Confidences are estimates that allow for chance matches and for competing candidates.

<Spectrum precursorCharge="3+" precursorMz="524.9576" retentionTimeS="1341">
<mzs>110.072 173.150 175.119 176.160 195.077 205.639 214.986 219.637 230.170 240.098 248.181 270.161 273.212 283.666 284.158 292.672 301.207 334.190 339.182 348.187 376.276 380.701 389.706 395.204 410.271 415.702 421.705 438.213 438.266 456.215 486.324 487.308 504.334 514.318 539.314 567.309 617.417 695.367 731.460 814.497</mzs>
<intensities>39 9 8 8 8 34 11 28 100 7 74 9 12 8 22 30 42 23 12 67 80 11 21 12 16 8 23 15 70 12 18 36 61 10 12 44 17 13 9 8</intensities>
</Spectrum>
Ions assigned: 376.276 (y1); 504.334 (y2); 617.417 (y3); 731.460 (y4); 301.207 (b1); 438.266 (b2); 219.637 (b2++); 567.309 (b3); 284.158 (b3++); 695.367 (b4); 348.187 (b4++); 421.705 (b5++); 486.324 (y2-H2O); 487.308 (y2-NH3); 814.497 (y5-CH4SO); 339.182 (b4-H2O++); 273.212 (a1); 410.271 (a2); 539.314 (a3); 110.072 (Imm-H); 230.170 (intact tag)
Peptide call: (+229.16)-AHEQM(+15.99)NIQK(+229.16)
Match confidence: 99%
Elemental formula: C61[13C]8H115N17[15N]2O20S; Intensity explained: 70%; Cleavages seen: 8 of 8; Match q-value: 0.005

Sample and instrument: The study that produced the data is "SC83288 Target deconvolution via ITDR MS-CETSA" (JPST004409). Sample source (organism): Plasmodium falciparum. Live parasite cells treated with SC83288 dose series or DMSO, heat challenged, soluble proteins digested, TMT labelled (DMSO TMT131, highest dose TMT126), pooled, high-pH reversed-phase fractionated into 20 fractions, analysed on Q Exactive. Conditions of this sample: run type: fraction series; material: live cells; treatment: SC83288 dose series and vehicle (DMSO); thermal challenge temperature: 37 °C; TMT channels: 10-point SC83288 concentration range and DMSO; fraction: 8. The digestion used trypsin. The spectra come from Q Exactive, and fragmentation was by HCD.